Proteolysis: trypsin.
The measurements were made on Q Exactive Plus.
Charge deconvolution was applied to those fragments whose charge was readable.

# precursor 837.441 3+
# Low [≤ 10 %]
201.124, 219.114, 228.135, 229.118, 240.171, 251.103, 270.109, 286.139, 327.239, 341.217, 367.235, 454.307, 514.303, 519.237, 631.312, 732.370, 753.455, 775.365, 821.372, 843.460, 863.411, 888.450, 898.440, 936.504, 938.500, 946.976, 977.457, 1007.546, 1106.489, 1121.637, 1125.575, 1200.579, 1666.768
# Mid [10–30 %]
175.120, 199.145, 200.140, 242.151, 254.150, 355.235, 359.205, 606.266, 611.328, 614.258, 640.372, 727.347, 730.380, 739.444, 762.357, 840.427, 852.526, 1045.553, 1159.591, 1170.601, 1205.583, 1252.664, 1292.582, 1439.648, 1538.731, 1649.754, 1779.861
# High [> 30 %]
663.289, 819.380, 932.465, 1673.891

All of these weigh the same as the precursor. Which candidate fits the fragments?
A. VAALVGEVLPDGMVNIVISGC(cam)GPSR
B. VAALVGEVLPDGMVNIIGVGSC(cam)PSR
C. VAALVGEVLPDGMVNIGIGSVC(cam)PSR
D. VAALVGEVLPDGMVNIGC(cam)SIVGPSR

VAALVGEVLPDGMVNIIGVGSC(cam)PSR, listed as B.

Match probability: 0.99
Fragment matches: y1 = 175.120, int(NI-CO) = 200.140, int(EV-CO) = 201.124, int(NI) = 228.135, int(EV) = 229.118, b3 = 242.151, int(PDG) = 270.109, int(VGE) = 286.139, a4 = 327.239, int(NII) = 341.217, b4 = 355.235, y3 = 359.205, b5 = 454.307, y4 = 519.237, y5 = 606.266, int(PDGMVN) = 614.258, b7 = 640.372, y6 = 663.289, b8 = 739.444, y7 = 762.357, y8 = 819.380, b9 = 852.526, y9 = 932.465, y10 = 1045.553, b12 = 1121.637, y11 = 1159.591, y23^2+ = 1170.601, b13 = 1252.664